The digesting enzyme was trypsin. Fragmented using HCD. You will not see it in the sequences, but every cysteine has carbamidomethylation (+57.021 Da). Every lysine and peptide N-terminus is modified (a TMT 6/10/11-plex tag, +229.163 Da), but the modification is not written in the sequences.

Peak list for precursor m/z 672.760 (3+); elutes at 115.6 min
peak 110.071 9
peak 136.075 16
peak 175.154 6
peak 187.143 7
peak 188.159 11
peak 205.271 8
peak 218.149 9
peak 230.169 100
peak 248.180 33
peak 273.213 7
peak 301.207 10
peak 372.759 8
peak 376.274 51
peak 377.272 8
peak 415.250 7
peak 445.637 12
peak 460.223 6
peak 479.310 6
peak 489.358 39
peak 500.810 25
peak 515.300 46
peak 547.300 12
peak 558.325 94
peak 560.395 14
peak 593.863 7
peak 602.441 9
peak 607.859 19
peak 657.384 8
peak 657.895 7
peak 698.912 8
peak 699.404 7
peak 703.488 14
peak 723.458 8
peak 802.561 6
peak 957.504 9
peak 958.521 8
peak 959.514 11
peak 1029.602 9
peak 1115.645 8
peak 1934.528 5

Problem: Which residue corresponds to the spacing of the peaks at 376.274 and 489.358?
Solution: Gap 113.084: leucine or isoleucine (L/I), residue mass 113.084.

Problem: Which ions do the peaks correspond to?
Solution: 376.274 y1 +K, 489.358 y2 +I, 602.441 y3 +I, 703.488 y4 +T, 802.561 y5 +V, 301.207 b1 +A, 415.250 b2 +N, 500.810 b5²⁺ +KLD, 1115.645 b6 +D, 558.325 b6²⁺, 607.859 b7²⁺ +V, 698.912 b9-H2O²⁺, 699.404 b9-NH3²⁺, 273.213 a1, 230.169 cleaved tag, 377.272 y1 M+1

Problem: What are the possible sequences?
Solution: ANKLDDVVTIIK
Confidence: confident

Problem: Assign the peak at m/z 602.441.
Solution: At m/z 602.441: y3, corresponding to the last 3 residues (IIK), charge 1+.

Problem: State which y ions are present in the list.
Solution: y1, y2, y3, y4 and y5.

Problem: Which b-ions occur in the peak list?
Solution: b1, b2, b5, b6 and b7.

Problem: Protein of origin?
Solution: type I protein arginine methyltransferase (PRMT1, A0A671YFH5), residues 116 to 127.